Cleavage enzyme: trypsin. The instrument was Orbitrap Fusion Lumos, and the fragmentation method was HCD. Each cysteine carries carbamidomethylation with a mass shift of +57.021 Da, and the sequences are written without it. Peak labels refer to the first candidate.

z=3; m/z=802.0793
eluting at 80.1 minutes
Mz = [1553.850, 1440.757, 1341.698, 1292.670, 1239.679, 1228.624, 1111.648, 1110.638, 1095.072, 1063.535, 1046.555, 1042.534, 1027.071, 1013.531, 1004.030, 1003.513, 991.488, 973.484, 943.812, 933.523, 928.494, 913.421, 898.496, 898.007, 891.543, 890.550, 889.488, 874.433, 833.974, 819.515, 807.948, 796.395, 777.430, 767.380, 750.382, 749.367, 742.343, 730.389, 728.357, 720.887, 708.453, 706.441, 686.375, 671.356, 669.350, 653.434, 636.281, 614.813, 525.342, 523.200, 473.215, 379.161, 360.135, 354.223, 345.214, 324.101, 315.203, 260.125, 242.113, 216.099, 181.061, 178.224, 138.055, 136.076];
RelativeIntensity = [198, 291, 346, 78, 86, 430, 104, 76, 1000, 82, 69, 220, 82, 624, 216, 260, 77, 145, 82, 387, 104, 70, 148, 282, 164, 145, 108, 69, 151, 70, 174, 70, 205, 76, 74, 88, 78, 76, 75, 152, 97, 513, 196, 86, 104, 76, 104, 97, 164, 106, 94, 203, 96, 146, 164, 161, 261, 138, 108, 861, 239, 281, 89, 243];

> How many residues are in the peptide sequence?
20 residues.

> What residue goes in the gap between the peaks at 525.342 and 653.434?
With a residue mass of 128.095, lysine (K) matches the gap of 128.092.

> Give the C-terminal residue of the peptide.
The residue is lysine (K).

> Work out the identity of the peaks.
136.076  imm. Y
216.099  b2
315.203  y3
324.101  internal YC
360.135  internal CAQ
379.161  b3
473.215  internal CAQI
523.200  internal QYCA
525.342  y5
614.813  y10²⁺
653.434  y6
671.356  y11²⁺
720.887  y12²⁺
777.430  y13²⁺
796.395  precursor-NH3³⁺
833.974  y14²⁺
889.488  y15-NH3²⁺
898.007  y15²⁺
928.494  y8
933.523  y16²⁺
1013.531  y17²⁺
1042.534  y9
1063.535  b9
1095.072  y18²⁺
1228.624  y10
1341.698  y11
1440.757  y12
1553.850  y13

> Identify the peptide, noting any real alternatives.
SQYCAQIIVLWNCDKPLPAK
Chance of being right: 0.99
Probable co-eluting peptide: TTGIVM[+15.9949]DSGDGVTHTVPIYEGYALPHAILR/4 at m/z 800.66, with b3 260.125, y6 706.441, y10 1110.638, y11 1239.679